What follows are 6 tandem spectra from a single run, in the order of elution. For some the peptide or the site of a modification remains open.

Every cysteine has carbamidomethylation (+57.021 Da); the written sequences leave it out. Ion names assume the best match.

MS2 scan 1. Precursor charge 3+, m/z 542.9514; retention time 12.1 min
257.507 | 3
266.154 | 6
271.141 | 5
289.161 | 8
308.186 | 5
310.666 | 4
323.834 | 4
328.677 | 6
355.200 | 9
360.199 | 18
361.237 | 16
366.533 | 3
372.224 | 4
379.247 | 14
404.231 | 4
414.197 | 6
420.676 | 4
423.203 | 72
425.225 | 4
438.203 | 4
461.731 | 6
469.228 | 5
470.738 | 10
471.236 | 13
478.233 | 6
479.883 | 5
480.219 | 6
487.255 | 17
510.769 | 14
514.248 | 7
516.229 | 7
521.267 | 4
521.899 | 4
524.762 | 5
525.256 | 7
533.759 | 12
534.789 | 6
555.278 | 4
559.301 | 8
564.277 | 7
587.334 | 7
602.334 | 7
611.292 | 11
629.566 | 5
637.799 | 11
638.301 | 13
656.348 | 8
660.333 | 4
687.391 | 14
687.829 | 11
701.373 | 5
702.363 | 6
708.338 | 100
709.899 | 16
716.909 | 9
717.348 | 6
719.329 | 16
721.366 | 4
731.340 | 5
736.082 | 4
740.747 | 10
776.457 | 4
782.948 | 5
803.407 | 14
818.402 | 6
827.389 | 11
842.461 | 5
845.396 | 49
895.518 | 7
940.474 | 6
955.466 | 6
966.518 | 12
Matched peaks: -
Matches: no confident match
A peptide near this m/z would explain some peaks: IKHPGEMFK/2 at m/z 543.79, with b3 = 379.25, y3 = 425.23, y6 = 708.34, y7 = 845.40, b8 = 940.47

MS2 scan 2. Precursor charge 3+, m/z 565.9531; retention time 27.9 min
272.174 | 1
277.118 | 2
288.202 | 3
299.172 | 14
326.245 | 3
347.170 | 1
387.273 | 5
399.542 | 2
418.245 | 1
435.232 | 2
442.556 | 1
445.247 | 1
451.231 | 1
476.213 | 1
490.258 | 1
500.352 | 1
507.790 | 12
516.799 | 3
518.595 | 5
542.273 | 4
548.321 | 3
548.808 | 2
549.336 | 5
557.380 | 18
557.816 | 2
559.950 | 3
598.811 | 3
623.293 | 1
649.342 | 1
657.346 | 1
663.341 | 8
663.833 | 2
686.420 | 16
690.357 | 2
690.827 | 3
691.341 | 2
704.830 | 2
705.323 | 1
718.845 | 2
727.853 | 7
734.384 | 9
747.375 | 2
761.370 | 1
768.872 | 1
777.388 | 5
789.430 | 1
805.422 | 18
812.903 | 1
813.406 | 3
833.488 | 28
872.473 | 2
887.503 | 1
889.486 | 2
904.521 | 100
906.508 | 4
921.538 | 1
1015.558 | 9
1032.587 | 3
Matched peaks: -
Matches: none found
A peptide near this m/z would explain some peaks: VQAFEGIVIR/2 at m/z 566.33, with y2 = 288.20, b3 = 299.17, y3 = 387.27, y4 = 500.35, y5 = 557.38, y6 = 686.42, y7 = 833.49, y8 = 904.52, y9 = 1032.59

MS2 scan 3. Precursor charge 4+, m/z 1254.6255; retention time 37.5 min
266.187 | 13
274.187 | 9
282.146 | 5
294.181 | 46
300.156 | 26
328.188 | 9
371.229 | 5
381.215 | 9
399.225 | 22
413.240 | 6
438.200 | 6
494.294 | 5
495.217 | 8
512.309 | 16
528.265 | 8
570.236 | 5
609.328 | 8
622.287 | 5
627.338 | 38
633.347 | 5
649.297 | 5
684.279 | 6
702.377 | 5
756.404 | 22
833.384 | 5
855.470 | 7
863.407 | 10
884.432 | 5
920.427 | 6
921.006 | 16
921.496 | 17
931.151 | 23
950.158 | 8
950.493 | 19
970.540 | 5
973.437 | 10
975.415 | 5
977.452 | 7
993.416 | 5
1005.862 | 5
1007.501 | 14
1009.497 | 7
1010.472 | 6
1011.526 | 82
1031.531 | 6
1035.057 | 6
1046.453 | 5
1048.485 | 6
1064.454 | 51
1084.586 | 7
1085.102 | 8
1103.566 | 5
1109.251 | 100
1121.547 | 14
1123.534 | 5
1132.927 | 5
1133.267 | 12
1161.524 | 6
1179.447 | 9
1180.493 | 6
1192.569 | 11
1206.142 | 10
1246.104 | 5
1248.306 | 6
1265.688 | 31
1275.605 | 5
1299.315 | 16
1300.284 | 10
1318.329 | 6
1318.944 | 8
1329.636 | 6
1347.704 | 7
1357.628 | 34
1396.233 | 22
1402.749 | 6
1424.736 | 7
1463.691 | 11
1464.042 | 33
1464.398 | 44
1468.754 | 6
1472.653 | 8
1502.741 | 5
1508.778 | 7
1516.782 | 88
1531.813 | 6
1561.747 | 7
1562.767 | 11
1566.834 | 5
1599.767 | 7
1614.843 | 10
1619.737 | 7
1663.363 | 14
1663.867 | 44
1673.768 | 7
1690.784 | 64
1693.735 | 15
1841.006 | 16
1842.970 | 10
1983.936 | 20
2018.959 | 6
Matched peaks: -
Matches: no reliable match

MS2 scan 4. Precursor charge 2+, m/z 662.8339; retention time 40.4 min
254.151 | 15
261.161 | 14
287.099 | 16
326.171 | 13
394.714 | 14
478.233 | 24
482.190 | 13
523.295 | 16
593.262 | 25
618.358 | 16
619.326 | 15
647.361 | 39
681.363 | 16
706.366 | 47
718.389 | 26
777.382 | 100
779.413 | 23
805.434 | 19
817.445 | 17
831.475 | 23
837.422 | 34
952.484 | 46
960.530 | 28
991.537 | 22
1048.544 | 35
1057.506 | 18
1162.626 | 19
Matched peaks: y5 = 619.33, y8 +LDL = 960.53, b5 = 478.23, b6 +D = 593.26
Matches:
  SGYGLDLETELK (70%)
  something else (30%)

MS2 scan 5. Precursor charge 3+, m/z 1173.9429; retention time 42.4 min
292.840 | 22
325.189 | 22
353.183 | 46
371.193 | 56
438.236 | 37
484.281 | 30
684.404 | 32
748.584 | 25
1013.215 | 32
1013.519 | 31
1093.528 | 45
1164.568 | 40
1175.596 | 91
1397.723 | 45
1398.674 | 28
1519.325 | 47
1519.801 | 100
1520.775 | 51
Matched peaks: -
Matches: none found

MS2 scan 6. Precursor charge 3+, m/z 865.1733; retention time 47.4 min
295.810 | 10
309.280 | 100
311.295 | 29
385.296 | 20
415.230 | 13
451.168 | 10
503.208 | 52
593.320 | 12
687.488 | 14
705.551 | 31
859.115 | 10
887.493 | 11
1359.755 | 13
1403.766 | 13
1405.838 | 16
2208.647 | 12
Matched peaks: -
Matches: unidentified

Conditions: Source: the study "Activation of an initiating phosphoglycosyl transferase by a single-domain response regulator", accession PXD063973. Sample origin: Myxococcus xanthus DK 1622. The peptides result from digestion with trypsin. Instrument: Orbitrap Exploris 480 (fragmentation by HCD).